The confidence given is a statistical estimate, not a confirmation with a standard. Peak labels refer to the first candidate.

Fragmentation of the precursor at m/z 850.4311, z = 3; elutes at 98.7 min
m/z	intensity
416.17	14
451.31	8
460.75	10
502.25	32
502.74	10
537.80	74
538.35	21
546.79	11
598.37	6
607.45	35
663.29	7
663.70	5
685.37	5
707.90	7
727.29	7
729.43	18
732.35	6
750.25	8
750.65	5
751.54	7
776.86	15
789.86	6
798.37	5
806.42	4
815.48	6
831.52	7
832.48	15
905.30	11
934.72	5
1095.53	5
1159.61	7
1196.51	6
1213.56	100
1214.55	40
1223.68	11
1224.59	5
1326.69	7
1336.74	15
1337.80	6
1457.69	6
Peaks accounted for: b6 2+ 460.75, b8 2+ 546.79, y10-H2O 2+ 598.37, y10 2+ 607.45, b3 663.29, y11 2+ 663.70, y6 727.29, y12 2+ 729.43, b4-H2O 732.35, y14-H2O 2+ 806.42, y14 2+ 815.48, b5-H2O 831.52, b5-NH3 832.48, b17 2+ 1095.53, y10-NH3 1196.51, y10 1213.56, y10 isotope 1214.55, b9 1223.68, b9 isotope 1224.59, y11 1326.69, b10 1336.74, b10 isotope 1337.80, y12 1457.69
Candidate peptides:
#1 (+304.21)-QMVSVATAMIPFLEHDDANR: good
Modifications: a TMTpro tag on the N-terminus; Calculated mass: 2548.2739 Da; Share of listed intensity explained: 58%; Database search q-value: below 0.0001; Source protein: DNA-directed RNA polymerase subunit beta (rpoB, A0A291QE99); Location: 571-590; Species: Streptomyces formicae; Residues whose order the peaks leave open: Q1-V3, S4-A6, T7-A8, P11-E14, H15-D17, A18-R20

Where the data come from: The sample originates from Streptomyces formicae. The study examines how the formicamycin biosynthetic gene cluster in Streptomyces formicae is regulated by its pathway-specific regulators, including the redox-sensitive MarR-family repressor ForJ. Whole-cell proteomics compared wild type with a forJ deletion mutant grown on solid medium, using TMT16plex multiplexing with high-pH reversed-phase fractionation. Conditions of this sample: material: whole-cell biomass; medium: SFM agar; time: 5 days growth. Enzyme: trypsin. Measured on Orbitrap Eclipse (CID). The fragment scans are low resolution (about ±0.5 m/z).